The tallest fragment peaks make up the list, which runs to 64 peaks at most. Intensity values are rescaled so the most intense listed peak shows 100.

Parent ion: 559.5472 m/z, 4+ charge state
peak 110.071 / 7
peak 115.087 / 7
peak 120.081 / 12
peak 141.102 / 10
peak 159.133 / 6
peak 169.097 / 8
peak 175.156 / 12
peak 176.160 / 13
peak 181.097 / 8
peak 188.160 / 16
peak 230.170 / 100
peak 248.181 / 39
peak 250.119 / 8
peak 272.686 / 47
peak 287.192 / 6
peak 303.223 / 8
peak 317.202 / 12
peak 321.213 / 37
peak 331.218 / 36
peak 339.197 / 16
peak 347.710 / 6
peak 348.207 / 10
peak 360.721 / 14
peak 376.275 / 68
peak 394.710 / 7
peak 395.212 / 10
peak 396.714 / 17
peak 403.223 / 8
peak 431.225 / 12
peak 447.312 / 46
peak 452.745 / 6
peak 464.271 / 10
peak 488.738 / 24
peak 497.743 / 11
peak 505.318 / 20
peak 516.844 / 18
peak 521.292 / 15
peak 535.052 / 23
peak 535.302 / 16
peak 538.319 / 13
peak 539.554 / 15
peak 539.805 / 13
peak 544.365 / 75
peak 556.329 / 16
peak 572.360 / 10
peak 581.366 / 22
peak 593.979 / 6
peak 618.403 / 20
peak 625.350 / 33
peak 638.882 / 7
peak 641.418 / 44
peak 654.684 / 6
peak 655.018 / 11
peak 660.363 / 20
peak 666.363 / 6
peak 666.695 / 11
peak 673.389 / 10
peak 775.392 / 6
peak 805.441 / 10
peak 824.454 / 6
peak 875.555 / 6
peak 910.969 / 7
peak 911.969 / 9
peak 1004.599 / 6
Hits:
1) (+229.16)-SFGRDS(+79.97)DEGK(+229.16)LEK(+229.16) - very strong
Modifications: a TMT 6/10/11-plex tag on the N-terminus, phosphorylation on S6, a TMT 6/10/11-plex tag on K10 and a TMT 6/10/11-plex tag on K13
Formula: C85[13C]12H159N21[15N]3O33P
Matched intensity: 40%
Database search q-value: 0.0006
From protein: CASP8-associated protein 2 (CASP8AP2, Q9UKL3)
Species: Homo sapiens
Assigned peaks:
peak 110.071 / 7 = ?
peak 115.087 / 7 = ?
peak 120.081 / 12 = F immonium
peak 141.102 / 10 = ?
peak 159.133 / 6 = ?
peak 169.097 / 8 = ?
peak 175.156 / 12 = ?
peak 176.160 / 13 = ?
peak 181.097 / 8 = ?
peak 188.160 / 16 = ?
peak 230.170 / 100 = cleaved tag
peak 248.181 / 39 = ?
peak 250.119 / 8 = ?
peak 272.686 / 47 = ?
peak 287.192 / 6 = ?
peak 303.223 / 8 = ?
peak 317.202 / 12 = b1
peak 321.213 / 37 = ?
peak 331.218 / 36 = ?
peak 339.197 / 16 = b4++
peak 347.710 / 6 = ?
peak 348.207 / 10 = ?
peak 360.721 / 14 = ?
peak 376.275 / 68 = y1
peak 394.710 / 7 = ?
peak 395.212 / 10 = ?
peak 396.714 / 17 = b5++
peak 403.223 / 8 = ?
peak 431.225 / 12 = b6-H3PO4++
peak 447.312 / 46 = ?
peak 452.745 / 6 = ?
peak 464.271 / 10 = b2
peak 488.738 / 24 = b7-H3PO4++
peak 497.743 / 11 = ?
peak 505.318 / 20 = y2
peak 516.844 / 18 = y5++
peak 521.292 / 15 = b3
peak 535.052 / 23 = precursor-H3PO4++++
peak 535.302 / 16 = precursor-H3PO4++++ isotope
peak 538.319 / 13 = ?
peak 539.554 / 15 = ?
peak 539.805 / 13 = ?
peak 544.365 / 75 = ?
peak 556.329 / 16 = ?
peak 572.360 / 10 = y6-H2O++
peak 581.366 / 22 = y6++
peak 593.979 / 6 = ?
peak 618.403 / 20 = y3
peak 625.350 / 33 = ?
peak 638.882 / 7 = y7++
peak 641.418 / 44 = ?
peak 654.684 / 6 = ?
peak 655.018 / 11 = ?
peak 660.363 / 20 = b4-NH3
peak 666.363 / 6 = ?
peak 666.695 / 11 = ?
peak 673.389 / 10 = y8-H3PO4++
peak 775.392 / 6 = b5-NH3
peak 805.441 / 10 = ?
peak 824.454 / 6 = ?
peak 875.555 / 6 = ?
peak 910.969 / 7 = ?
peak 911.969 / 9 = ?
peak 1004.599 / 6 = ?

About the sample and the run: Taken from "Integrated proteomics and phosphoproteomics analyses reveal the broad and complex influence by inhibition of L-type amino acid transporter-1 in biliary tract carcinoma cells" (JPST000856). Sample: Homo sapiens. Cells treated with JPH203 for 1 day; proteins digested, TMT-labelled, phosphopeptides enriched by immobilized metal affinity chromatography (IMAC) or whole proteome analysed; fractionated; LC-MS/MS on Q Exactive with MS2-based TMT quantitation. Experimental condition: strain: KKU-213; material: biliary tract cancer cells; extract: IMAC phosphopeptide enrichment. The digesting enzyme was trypsin. MS used: Q Exactive.